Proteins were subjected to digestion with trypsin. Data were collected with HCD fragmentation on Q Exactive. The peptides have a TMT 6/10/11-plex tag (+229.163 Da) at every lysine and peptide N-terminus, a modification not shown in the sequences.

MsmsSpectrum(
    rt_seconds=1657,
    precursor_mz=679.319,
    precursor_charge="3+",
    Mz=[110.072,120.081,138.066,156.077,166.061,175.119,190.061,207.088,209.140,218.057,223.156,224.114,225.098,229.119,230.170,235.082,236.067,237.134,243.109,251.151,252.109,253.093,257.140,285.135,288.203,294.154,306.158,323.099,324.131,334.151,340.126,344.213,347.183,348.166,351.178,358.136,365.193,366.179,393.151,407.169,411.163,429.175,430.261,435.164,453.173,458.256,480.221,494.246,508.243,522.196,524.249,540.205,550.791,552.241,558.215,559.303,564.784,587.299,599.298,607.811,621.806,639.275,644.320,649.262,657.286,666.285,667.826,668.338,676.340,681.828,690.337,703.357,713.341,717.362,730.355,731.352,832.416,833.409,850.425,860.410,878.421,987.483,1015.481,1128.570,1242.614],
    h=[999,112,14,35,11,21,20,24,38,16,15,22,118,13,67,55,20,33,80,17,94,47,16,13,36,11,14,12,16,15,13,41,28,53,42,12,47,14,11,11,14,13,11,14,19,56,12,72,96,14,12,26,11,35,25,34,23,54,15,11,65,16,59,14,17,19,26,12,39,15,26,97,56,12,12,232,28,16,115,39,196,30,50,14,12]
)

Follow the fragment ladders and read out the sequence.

A precursor at m/z 679.319 with charge 3+ means a neutral mass of 2034.935 Da.

The y ladder begins at 19.018 (water plus a proton) and is read from the C-terminus:
y2 243.109: +224.091 = possibly H + S (order not shown)
y3 358.136: +115.027 = D
y4 429.175: +71.039 = A
y5 558.215: +129.040 = E
y6 657.286: +99.071 = V
From the last y ion to the intact peptide (MH+): 1378.66 = a gap, not read here

b ions, from the N-terminus, starting at a proton (1.007):
b1 344.213: +343.206 = N with the terminal +229.16
b2 458.256: +114.043 = N
b3 587.299: +129.043 = E
b4 644.320: +57.021 = G
b5 731.352: +87.032 = S
b6 878.421: +147.069 = F
b7 1015.481: +137.060 = H
b8 1128.570: +113.089 = L/I
b9 1242.614: +114.044 = N

Across the two ladders, b 1242.614 to the complement of y 657.286: 137.05 = H

Reading, N- to C-terminus: NNEGSFHLNHVEAD<224.091> (unresolved stretches are given as masses). Read L as L or I.

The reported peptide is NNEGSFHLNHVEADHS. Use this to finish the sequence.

The gap of 224.091 is HS, calculated 224.091.
Peptide mass: 2034.935 Da (calculated).

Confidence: 0.99
What each peak is: imm H 110.07; imm F 120.08; int(HV-CO) 209.14; int(HL-CO) 223.16; int(NH-CO) 224.11; y2-H2O 225.10; int(VE) 229.12; cleaved tag 230.17; int(HV) 237.13; y2 243.11; int(HL) 251.15; int(NH) 252.11; int(DH) 253.09; int(FH-CO) 257.14; int(FH) 285.14; int(ADH) 324.13; y3-H2O 340.13; b1 344.21; int(HVE-H2O) 348.17; int(NHV) 351.18; y3 358.14; int(HLN) 365.19; int(HVE) 366.18; y4-H2O 411.16; y4 429.18; a2 430.26; int(EADH) 453.17; b2 458.26; int(NHVE) 480.22; b7 2+ 508.24; y5-H2O 540.21; y5 558.22; a3 559.30; b8 2+ 564.78; b3 587.30; b9 2+ 621.81; y6-H2O 639.28; b4 644.32; y6 657.29; b10-NH3 2+ 681.83; b10 2+ 690.34; a5 703.36; b5-H2O 713.34; b5 731.35; a6 850.43; b6-H2O 860.41; b6 878.42; a7 987.48; b7 1015.48; b8 1128.57; b9 1242.61